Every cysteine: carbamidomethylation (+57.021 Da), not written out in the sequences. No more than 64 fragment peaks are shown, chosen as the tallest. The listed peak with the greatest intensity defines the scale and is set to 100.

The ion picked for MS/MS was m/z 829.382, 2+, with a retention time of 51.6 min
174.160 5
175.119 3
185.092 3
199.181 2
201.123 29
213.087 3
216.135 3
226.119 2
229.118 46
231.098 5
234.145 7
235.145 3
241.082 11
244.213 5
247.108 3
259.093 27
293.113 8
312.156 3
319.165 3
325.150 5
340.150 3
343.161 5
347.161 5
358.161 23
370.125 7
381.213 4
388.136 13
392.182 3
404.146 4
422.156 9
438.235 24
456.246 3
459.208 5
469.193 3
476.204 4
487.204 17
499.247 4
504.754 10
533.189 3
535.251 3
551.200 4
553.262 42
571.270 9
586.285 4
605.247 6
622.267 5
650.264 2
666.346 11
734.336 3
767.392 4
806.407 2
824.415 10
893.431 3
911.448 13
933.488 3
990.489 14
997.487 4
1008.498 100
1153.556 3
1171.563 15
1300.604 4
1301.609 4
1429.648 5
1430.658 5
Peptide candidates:
1. VEEEYPSGTIN(+0.98)GFSK | 0.99
Modified residues: deamidation on N11
Formula: C73H108N16O28
Backbone bonds with an ion: 12 of 14
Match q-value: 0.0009
Precursor neutral mass: 1656.749 Da
Marked peaks:
174.160 5 unassigned
175.119 3 unassigned
185.092 3 PS internal
199.181 2 unassigned
201.123 29 a2
213.087 3 unassigned
216.135 3 y2-H2O
226.119 2 unassigned
229.118 46 b2
231.098 5 EE-CO internal
234.145 7 y2
235.145 3 unassigned
241.082 11 EE-H2O internal
244.213 5 unassigned
247.108 3 unassigned
259.093 27 EE internal
293.113 8 EY internal
312.156 3 unassigned
319.165 3 unassigned
325.150 5 unassigned
340.150 3 b3-H2O
343.161 5 PSGT internal
347.161 5 unassigned
358.161 23 b3
370.125 7 EEE-H2O internal
381.213 4 y3
388.136 13 EEE internal
392.182 3 unassigned
404.146 4 EEY-H2O internal
422.156 9 EEY internal
438.235 24 y4
456.246 3 PSGTI internal
459.208 5 a4
469.193 3 b4-H2O
476.204 4 unassigned
487.204 17 b4
499.247 4 unassigned
504.754 10 y10^2
533.189 3 unassigned
535.251 3 y5-H2O
551.200 4 EEEY internal
553.262 42 y5
571.270 9 PSGTIN(+0.98) internal
586.285 4 y11^2
605.247 6 unassigned
622.267 5 unassigned
650.264 2 b5
666.346 11 y6
734.336 3 unassigned
767.392 4 y7
806.407 2 y8-H2O
824.415 10 y8
893.431 3 y9-H2O
911.448 13 y9
933.488 3 unassigned
990.489 14 y10-H2O
997.487 4 unassigned
1008.498 100 y10
1153.556 3 y11-H2O
1171.563 15 y11
1300.604 4 y12
1301.609 4 y12 M+1
1429.648 5 y13
1430.658 5 y13 M+1

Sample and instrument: Sampled organism(s): Entamoeba histolytica HM-1:IMSS. Experimental condition: strain: HM-1:IMSS; material: trophozoites; genotype: HA-EhRacM overexpression; treatment: DSP crosslinking; medium: BIS medium; extract: anti-HA co-immunoprecipitation eluate. Proteins were proteolysed with trypsin. Tandem mass spectra were obtained on Orbitrap Fusion Lumos.